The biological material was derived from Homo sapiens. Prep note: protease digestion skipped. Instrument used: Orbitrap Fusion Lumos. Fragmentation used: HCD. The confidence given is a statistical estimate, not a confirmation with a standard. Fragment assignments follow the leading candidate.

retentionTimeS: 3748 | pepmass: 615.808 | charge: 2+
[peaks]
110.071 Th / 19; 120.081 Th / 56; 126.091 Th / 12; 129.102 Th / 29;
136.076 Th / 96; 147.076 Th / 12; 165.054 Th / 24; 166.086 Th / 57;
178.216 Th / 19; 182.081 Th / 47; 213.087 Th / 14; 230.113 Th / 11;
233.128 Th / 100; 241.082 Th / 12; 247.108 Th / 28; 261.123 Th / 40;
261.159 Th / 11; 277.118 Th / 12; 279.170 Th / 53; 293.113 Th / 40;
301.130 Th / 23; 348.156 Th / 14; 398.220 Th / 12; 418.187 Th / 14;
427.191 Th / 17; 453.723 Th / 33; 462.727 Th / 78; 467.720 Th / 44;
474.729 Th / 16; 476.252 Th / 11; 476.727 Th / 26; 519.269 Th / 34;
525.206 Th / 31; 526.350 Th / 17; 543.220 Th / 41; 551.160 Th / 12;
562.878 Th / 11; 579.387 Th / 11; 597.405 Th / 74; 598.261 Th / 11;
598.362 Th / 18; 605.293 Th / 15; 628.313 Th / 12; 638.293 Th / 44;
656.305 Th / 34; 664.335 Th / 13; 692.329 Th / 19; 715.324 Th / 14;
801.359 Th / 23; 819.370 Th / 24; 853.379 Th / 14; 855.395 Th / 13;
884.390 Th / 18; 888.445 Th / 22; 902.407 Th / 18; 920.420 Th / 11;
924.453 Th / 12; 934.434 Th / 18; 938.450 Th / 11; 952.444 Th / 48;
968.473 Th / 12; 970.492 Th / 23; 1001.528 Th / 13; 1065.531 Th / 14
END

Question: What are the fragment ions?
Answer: 120.081: imm. F, 136.076: imm. Y, 166.086: y1, 233.128: a2, 261.123: b2, 261.159: y2-H2O, 279.170: y2, 348.156: b3, 418.187: b7-H2O++, 427.191: b7++, 467.720: b8-H2O++, 476.252: int KM(+15.99)TV, 476.727: b8++, 605.293: b5, 853.379: b7, 888.445: b8-CH4SO, 924.453: a8, 934.434: b8-H2O, 952.444: b8, 970.492: y8, 1001.528: b9-CH4SO, 1065.531: b9

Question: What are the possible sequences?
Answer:
* PYSEKM(+15.99)TVLF (99%)

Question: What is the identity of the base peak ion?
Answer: That's a2 at m/z 233.128, in other words the first 2 residues (PY), charge 1+, minus CO.

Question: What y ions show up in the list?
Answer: y1, y2 and y8.